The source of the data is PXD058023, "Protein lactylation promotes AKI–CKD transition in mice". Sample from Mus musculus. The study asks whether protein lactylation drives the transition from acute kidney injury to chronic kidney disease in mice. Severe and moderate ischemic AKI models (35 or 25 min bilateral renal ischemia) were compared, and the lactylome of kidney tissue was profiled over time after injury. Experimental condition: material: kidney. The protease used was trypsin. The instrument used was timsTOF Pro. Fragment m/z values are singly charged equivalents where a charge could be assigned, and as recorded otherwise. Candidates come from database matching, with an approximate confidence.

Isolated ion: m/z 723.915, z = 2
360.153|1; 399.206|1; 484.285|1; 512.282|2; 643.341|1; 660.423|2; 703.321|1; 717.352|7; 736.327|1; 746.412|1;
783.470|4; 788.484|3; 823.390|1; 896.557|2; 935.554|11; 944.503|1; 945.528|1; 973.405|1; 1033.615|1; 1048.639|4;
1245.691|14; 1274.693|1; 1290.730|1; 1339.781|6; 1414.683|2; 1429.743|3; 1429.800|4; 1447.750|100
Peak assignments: 660.423 is y5, 788.484 is y6 +Q, 935.554 is y7 +F, 1048.639 is y8 +I, 1290.730 is y10 +NQ, 512.282 is b5, 484.285 is a5
Top hit: VGNQIFQSK[hydroxyisobutyryl]VIK
Probability: 0.35
Alternatives: VGNQIFQSKVIK[hydroxyisobutyryl], 0.05; none of these, 0.60
Measured neutral mass: 1445.815 Da